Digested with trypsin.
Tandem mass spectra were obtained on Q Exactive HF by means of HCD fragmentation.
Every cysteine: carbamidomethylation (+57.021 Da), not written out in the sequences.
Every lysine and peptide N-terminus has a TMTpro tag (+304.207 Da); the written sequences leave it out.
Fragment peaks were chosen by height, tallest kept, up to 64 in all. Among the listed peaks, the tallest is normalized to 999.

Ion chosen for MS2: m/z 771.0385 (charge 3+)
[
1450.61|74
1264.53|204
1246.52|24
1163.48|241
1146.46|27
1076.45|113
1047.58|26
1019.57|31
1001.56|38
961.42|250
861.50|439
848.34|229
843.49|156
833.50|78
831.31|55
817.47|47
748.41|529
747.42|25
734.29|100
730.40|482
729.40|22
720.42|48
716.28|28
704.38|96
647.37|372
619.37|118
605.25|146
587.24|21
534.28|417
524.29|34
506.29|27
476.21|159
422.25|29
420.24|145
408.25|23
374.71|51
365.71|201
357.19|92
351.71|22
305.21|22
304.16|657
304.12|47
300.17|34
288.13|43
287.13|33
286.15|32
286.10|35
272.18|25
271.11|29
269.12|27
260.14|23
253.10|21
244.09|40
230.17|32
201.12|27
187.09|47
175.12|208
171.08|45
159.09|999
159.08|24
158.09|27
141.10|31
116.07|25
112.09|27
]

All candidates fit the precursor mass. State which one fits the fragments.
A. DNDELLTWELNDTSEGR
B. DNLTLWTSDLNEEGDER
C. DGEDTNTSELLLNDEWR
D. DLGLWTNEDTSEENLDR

B

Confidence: secure, 99%
Annotation: 112.09 = imm. R-NH3, 158.09 = y1-NH3, 159.09 = imm. W, 175.12 = y1, 244.09 = int. NE, 260.14 = int. WT-CO, 272.18 = int. LW-CO, 286.10 = int. TSD-H2O, 286.15 = y2-H2O, 287.13 = y2-NH3, 288.13 = int. WT, 300.17 = int. LW, 304.12 = int. TSD, 304.16 = y2, 305.21 = cleaved tag, 420.24 = b1, 476.21 = y4, 506.29 = a2, 534.28 = b2, 587.24 = y5-H2O, 605.25 = y5, 619.37 = a3, 647.37 = b3, 716.28 = y6-H2O, 720.42 = a4, 730.40 = b4-H2O, 734.29 = y6, 748.41 = b4, 831.31 = y7-NH3, 833.50 = a5, 843.49 = b5-H2O, 848.34 = y7, 861.50 = b5, 961.42 = y8, 1047.58 = b6, 1076.45 = y9, 1146.46 = y10-NH3, 1163.48 = y10, 1246.52 = y11-H2O, 1264.53 = y11, 1450.61 = y12